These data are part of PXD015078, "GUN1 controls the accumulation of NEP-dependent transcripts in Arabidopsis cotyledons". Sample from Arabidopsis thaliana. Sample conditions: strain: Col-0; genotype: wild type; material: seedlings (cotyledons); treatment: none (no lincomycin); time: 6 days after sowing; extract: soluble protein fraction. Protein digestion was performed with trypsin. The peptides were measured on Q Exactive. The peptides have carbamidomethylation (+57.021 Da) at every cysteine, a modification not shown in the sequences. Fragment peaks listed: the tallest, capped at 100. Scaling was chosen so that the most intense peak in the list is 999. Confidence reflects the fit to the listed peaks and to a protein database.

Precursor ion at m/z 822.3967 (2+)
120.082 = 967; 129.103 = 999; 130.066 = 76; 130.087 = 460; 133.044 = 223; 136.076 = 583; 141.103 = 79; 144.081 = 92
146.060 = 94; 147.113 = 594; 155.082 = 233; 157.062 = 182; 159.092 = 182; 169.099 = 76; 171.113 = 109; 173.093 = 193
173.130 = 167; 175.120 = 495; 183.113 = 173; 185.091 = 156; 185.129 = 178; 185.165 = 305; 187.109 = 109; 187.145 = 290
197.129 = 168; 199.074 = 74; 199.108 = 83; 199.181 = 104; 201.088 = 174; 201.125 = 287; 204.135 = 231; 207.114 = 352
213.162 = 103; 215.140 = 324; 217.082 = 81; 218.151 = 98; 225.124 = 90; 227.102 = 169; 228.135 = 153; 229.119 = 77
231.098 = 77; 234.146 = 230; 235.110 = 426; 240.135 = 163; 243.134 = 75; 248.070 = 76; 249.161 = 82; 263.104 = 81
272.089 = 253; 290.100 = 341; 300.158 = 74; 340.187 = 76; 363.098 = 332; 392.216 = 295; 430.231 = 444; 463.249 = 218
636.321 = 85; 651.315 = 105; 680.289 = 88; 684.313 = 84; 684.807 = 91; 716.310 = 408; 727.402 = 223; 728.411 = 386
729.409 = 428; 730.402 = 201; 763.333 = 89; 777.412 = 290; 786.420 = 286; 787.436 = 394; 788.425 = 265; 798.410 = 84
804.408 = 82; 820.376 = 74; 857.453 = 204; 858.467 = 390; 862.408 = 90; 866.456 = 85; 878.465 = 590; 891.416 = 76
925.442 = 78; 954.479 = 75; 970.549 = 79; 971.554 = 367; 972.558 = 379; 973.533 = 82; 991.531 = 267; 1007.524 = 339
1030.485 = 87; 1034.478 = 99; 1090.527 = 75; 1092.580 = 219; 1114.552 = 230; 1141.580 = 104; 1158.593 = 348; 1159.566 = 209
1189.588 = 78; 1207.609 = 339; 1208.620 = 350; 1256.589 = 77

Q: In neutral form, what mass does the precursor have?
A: 1642.779 Da, i.e. (m/z − 1.00728) × 2.

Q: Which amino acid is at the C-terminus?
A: Lysine, i.e. K.

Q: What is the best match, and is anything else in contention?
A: SSDFDTLTSNIASASK
Conf.: confident, 99%

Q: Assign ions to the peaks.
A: 129.103 (y1-H2O) | 120.082 (F immonium) | 147.113 (y1) | 878.465 (y9) | 130.087 (y1-NH3) | 1208.620 (y12 iso1) | 290.100 (b3) | 1207.609 (y12) | 392.216 (y4) | 777.412 (y8) | 991.531 (y10) | 272.089 (b3-H2O) | 234.146 (y2) | 1092.580 (y11) | 463.249 (y5) | 157.062 (b2-H2O) | 973.533 (y10-H2O) | 1189.588 (y12-H2O)

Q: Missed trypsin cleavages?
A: None present.

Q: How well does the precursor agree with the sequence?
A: The calculated m/z is 822.3916, so the error is +6.2 ppm.